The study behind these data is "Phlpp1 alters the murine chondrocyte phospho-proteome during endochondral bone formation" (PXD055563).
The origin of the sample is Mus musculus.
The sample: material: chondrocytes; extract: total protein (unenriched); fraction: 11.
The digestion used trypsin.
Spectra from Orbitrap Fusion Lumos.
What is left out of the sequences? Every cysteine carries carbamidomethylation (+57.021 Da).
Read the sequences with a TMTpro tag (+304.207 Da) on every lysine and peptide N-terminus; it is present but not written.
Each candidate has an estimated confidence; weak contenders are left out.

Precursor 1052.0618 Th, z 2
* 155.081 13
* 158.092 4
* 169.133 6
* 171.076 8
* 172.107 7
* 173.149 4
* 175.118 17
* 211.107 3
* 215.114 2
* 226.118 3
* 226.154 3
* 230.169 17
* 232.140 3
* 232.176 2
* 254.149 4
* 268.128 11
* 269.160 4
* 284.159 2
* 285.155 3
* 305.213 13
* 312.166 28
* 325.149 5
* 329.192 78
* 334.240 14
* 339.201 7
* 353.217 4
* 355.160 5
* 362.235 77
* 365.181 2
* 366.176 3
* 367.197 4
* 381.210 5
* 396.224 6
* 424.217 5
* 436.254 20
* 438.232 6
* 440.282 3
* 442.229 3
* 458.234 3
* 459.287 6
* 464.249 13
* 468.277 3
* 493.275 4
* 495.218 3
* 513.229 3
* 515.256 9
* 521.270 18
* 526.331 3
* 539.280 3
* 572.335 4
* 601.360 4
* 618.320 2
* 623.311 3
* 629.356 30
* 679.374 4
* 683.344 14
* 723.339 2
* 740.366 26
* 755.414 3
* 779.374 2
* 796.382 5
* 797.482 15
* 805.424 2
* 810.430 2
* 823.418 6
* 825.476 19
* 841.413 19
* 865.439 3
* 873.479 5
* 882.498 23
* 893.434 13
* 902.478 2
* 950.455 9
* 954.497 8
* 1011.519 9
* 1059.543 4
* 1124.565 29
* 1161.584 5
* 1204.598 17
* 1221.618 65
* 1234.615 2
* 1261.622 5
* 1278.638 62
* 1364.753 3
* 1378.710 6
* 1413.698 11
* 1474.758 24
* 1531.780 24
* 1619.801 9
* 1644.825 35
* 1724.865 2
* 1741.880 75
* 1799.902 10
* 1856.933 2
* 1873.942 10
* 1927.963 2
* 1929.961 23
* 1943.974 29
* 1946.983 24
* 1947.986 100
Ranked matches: {"GPP[Oxidation]GPVGPP[Oxidation]GLTGPAGEPGR": 0.90}
Error: +0.4 ppm | Backbone bonds with an ion: 17 of 19 | Neutral mass: 2102.109 Da | Stretches of unproven order: P5-V6, P14-A15
Peak assignments:
  175.12 y1 +R
  232.14 y2 +G
  329.19 y3 +P
  458.23 y4 +E
  515.26 y5 +G
  683.34 y7 +PA
  740.37 y8 +G
  841.41 y9 +T
  954.50 y10 +L
  1011.52 y11 +G
  1124.57 y12 +P[Oxidation]
  1221.62 y13 +P
  1278.64 y14 +G
  1474.76 y16 +PV
  1531.78 y17 +G
  1644.83 y18 +P[Oxidation]
  1741.88 y19 +P
  362.24 b1 +G
  459.29 b2 +P
  572.34 b3 +P[Oxidation]
  629.36 b4 +G
  825.48 b6 +PV
  882.50 b7 +G
  158.09 y1-17
  215.11 y2-17
  312.17 y3-17
  723.34 y8-17
  1204.60 y13-17
  1261.62 y14-17
  1724.87 y19-17
  334.24 a1
  601.36 a4
  797.48 a6
  155.08 int(GP)
  171.08 int(P[Oxidation]G)
  211.11 int(PP[Oxidation])
  226.12 int(GPA)
  254.15 int(GPV)
  268.13 int(PP[Oxidation]G)
  284.16 int(P[Oxidation]GL)
  325.15 int(GPP[Oxidation]G)
  355.16 int(PAGE)
  365.18 int(PP[Oxidation]GP)
  367.20 int(P[Oxidation]GPV)
  381.21 int(PP[Oxidation]GL)
  424.22 int(P[Oxidation]GPVG)
  442.23 int(P[Oxidation]GLTG)
  464.25 int(PP[Oxidation]GPV)
  521.27 int(PP[Oxidation]GPVG)
  539.28 int(PP[Oxidation]GLTG)
  305.21 intact tag